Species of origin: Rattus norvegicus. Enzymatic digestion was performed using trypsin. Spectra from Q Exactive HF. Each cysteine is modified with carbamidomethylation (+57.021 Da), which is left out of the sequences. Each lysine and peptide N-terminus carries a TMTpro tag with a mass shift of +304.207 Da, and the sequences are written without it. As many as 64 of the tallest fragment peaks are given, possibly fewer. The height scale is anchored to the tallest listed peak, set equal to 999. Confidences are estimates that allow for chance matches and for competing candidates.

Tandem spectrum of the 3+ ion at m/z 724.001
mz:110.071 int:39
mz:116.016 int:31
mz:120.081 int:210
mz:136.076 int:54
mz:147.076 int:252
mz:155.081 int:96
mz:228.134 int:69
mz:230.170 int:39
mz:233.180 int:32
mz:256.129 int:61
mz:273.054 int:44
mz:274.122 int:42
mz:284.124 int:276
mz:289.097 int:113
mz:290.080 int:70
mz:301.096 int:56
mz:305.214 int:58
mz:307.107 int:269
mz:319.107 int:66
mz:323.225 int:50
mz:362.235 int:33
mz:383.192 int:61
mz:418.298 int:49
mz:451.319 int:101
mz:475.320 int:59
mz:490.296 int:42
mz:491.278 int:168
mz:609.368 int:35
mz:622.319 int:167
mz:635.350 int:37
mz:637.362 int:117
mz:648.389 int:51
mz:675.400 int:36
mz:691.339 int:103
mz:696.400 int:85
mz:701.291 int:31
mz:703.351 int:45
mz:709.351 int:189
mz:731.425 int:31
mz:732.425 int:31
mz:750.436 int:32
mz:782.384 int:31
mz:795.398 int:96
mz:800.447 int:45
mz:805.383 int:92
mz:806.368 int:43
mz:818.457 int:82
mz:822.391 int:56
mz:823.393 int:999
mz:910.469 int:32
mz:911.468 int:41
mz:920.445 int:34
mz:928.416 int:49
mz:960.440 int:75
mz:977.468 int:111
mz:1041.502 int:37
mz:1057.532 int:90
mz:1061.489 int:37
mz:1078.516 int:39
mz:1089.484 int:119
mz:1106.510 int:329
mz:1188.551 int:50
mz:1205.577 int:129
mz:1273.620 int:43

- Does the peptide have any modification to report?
  Negative.

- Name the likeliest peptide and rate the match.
  GEMSNPGEVCSALNLCQ - confident, 99%

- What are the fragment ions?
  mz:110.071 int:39 unassigned
mz:116.016 int:31 unassigned
mz:120.081 int:210 unassigned
mz:136.076 int:54 unassigned
mz:147.076 int:252 y1
mz:155.081 int:96 PG internal
mz:228.134 int:69 LN internal
mz:230.170 int:39 unassigned
mz:233.180 int:32 unassigned
mz:256.129 int:61 unassigned
mz:273.054 int:44 unassigned
mz:274.122 int:42 LC internal
mz:284.124 int:276 PGE internal
mz:289.097 int:113 y2-H2O
mz:290.080 int:70 y2-NH3
mz:301.096 int:56 CSA-H2O internal
mz:305.214 int:58 intact tag
mz:307.107 int:269 y2
mz:319.107 int:66 CSA internal
mz:323.225 int:50 unassigned
mz:362.235 int:33 b1
mz:383.192 int:61 PGEV internal
mz:418.298 int:49 unassigned
mz:451.319 int:101 unassigned
mz:475.320 int:59 unassigned
mz:490.296 int:42 unassigned
mz:491.278 int:168 b2
mz:609.368 int:35 unassigned
mz:622.319 int:167 b3
mz:635.350 int:37 unassigned
mz:637.362 int:117 unassigned
mz:648.389 int:51 unassigned
mz:675.400 int:36 unassigned
mz:691.339 int:103 b4-H2O
mz:696.400 int:85 unassigned
mz:701.291 int:31 unassigned
mz:703.351 int:45 unassigned
mz:709.351 int:189 b4
mz:731.425 int:31 unassigned
mz:732.425 int:31 unassigned
mz:750.436 int:32 unassigned
mz:782.384 int:31 unassigned
mz:795.398 int:96 a5
mz:800.447 int:45 unassigned
mz:805.383 int:92 y7
mz:806.368 int:43 b5-NH3
mz:818.457 int:82 unassigned
mz:822.391 int:56 unassigned
mz:823.393 int:999 b5
mz:910.469 int:32 unassigned
mz:911.468 int:41 unassigned
mz:920.445 int:34 b6
mz:928.416 int:49 unassigned
mz:960.440 int:75 b7-NH3
mz:977.468 int:111 b7
mz:1041.502 int:37 unassigned
mz:1057.532 int:90 unassigned
mz:1061.489 int:37 unassigned
mz:1078.516 int:39 a8
mz:1089.484 int:119 b8-NH3
mz:1106.510 int:329 b8
mz:1188.551 int:50 b9-NH3
mz:1205.577 int:129 b9
mz:1273.620 int:43 unassigned